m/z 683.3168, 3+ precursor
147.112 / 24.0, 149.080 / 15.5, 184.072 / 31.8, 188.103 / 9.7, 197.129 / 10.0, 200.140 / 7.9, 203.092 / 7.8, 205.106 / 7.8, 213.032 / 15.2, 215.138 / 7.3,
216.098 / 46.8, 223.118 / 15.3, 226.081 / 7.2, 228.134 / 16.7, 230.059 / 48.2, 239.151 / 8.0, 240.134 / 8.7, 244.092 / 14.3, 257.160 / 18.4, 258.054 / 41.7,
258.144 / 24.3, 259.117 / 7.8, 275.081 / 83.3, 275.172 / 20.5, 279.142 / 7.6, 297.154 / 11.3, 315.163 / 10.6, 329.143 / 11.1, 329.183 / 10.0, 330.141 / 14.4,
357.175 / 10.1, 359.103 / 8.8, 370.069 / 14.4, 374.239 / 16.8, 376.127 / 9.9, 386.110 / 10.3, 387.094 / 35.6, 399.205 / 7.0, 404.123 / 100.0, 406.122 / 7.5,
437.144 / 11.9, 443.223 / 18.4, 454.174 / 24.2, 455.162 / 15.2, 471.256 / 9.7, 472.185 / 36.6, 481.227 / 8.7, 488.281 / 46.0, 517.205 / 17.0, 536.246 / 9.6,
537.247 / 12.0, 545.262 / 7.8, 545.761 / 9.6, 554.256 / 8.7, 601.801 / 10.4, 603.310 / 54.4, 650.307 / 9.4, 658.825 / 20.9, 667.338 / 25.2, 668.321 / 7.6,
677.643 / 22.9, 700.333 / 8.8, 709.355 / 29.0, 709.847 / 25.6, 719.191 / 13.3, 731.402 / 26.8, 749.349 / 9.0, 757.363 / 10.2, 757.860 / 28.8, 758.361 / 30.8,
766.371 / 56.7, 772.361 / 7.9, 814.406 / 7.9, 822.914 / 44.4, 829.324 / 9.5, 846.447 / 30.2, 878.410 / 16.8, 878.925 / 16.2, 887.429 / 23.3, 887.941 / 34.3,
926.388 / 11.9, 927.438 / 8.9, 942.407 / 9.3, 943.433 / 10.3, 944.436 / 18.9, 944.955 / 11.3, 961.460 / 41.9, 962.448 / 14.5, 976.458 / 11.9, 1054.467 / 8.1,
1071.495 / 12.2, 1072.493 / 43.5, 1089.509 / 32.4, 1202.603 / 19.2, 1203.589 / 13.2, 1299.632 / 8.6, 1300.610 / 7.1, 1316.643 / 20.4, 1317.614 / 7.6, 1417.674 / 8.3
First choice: C(cam)NEINTNIQDDKN(deam)NVQK (probable); or C(cam)NEINTNIQDDKNN(deam)VQK (outside chance)
Molecular formula: C81H134N26O34S
Precursor mass error: +0.5 ppm
Matched intensity: 70%
Residues the ladder does not order: C1-N2
Assigned peaks under the best match: y1 at 147.112, internal-NT-CO at 188.103, internal-IN-CO at 200.140, internal-NT at 216.098, internal-NE-H2O at 226.081, internal-IN at 228.134, internal-NE at 244.092, y2-H2O at 257.160, b2-NH3 at 258.054, y2-NH3 at 258.144, b2 at 275.081, y2 at 275.172, internal-N(deam)NV at 329.143, internal-INT at 329.183, internal-NTN at 330.141, internal-NEI at 357.175, y3 at 374.239, a3 at 376.127, b3-H2O at 386.110, b3-NH3 at 387.094, b3 at 404.123, internal-INTN at 443.223, y4-NH3 at 471.256, y8(2+) at 481.227, y4 at 488.281, b4 at 517.205, y9(2+) at 545.262, y9(2+)+i at 545.761, y10(2+) at 601.801, y5 at 603.310, y11-NH3(2+) at 650.307, y11(2+) at 658.825, p-NH3(3+) at 677.643, y12-H2O(2+) at 700.333, y12(2+) at 709.355, y12(2+)+i at 709.847, y6 at 731.402, y13-H2O(2+) at 757.363, y13-NH3(2+) at 757.860, y13-NH3(2+)+i at 758.361, y13(2+) at 766.371, y14-NH3(2+) at 814.406, y14(2+) at 822.914, b7-NH3 at 829.324, y15-NH3(2+) at 878.925, y15(2+) at 887.429, y15(2+)+i at 887.941, b8-NH3 at 942.407, y8 at 961.460, y8+i at 962.448, y9-H2O at 1071.495, y9-NH3 at 1072.493, y9 at 1089.509, y10 at 1202.603, y10+i at 1203.589, y11-NH3 at 1299.632, y11 at 1316.643, y12 at 1417.674

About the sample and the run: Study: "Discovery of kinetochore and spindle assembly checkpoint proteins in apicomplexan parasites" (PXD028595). Source organism: Plasmodium berghei anka. Experimental condition: strain: ANKA; extract: immunoprecipitation (on-bead digest). Acquisition instrument: Q Exactive HF.